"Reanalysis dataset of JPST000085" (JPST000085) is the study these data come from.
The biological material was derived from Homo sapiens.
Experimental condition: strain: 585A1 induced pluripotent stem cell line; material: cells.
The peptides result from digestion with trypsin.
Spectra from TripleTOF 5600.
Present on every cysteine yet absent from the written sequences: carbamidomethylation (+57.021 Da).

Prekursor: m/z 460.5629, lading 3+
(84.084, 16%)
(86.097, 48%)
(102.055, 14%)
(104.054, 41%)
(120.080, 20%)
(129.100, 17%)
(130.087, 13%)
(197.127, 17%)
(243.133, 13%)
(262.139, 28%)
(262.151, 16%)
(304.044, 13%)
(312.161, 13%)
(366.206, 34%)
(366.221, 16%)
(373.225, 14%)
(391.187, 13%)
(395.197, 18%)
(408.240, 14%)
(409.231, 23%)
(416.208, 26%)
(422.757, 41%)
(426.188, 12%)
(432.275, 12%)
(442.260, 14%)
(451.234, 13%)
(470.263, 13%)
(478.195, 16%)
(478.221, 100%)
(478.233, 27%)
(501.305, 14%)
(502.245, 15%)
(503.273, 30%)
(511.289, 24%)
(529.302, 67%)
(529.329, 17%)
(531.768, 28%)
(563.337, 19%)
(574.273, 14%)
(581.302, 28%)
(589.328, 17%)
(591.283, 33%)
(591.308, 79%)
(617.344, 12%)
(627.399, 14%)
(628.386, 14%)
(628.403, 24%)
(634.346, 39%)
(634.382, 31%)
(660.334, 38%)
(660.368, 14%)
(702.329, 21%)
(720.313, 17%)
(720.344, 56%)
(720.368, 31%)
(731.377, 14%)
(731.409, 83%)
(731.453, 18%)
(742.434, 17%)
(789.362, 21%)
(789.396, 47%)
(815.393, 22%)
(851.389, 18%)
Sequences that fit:
* SKAELMEISEDK (prob. 99%)
Monoisotopic mass: 1378.6650 Da
Share of listed intensity explained: 44%
Bond coverage: 7 of 11
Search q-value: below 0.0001
Species: Homo sapiens
Observed mass: 1378.667 Da
Fragment assignments: y2 = 262.139; y3 = 391.187; y4 = 478.221; y5 = 591.308; y6 = 720.344; y7 = 851.389; y7^2 = 426.188; b4 = 416.208; b5 = 529.302; b6 = 660.334; b7 = 789.396; b7^2 = 395.197; y1-NH3 = 130.087; y5-NH3 = 574.273; y6-H2O = 702.329; b5-H2O = 511.289; a5 = 501.305; EL internal = 243.133; immonium L/I = 86.097; immonium E = 102.055; immonium M = 104.054